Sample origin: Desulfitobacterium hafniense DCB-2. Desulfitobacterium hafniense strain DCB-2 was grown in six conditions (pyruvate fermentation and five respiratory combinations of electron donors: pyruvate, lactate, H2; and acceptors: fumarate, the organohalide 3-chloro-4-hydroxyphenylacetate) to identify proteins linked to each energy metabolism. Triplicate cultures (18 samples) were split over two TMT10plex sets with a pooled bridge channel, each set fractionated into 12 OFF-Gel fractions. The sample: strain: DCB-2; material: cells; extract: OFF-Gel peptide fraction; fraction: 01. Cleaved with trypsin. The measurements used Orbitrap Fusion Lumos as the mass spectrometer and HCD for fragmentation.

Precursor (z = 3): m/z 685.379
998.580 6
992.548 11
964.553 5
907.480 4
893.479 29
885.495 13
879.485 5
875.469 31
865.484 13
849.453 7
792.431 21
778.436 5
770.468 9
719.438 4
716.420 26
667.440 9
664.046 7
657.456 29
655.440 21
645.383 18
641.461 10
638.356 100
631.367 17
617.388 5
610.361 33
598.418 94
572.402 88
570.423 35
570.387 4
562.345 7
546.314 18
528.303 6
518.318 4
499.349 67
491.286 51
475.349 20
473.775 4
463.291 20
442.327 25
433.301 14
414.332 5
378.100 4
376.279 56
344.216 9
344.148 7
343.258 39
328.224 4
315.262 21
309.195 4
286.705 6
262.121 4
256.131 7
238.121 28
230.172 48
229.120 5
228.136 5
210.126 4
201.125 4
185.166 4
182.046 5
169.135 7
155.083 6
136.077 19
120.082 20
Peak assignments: imm. F at 120.082 | whole tag at 230.172 | int. PGT-18 at 238.121 | int. PGT at 256.131 | y3^2+ at 286.705 | int. LDD at 344.148 | b2 at 344.216 | y1 at 376.279 | int. DDM[Oxidation] at 378.100 | a3 at 463.291 | y2 at 475.349 | b3 at 491.286 | y3 at 572.402 | a4 at 610.361 | b4 at 638.356 | y4-64 at 655.440 | prec-64^3+ at 664.046 | y4 at 719.438 | y5-64 at 770.468 | b6 at 792.431 | a7 at 865.484 | b7-18 at 875.469 | y6-64 at 885.495 | b7 at 893.479 | a8 at 964.553 | b8 at 992.548 | y7-64 at 998.580
Sequences that fit:
1) [TMT6plex]-GGFFPGTVLDDM[Oxidation]PVK[TMT6plex]	99%
Chemical formula: C89[13C]8H150N18[15N]2O26S | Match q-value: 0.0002 | Stretches of unproven order: G1-G2, P5-G6, L9-D11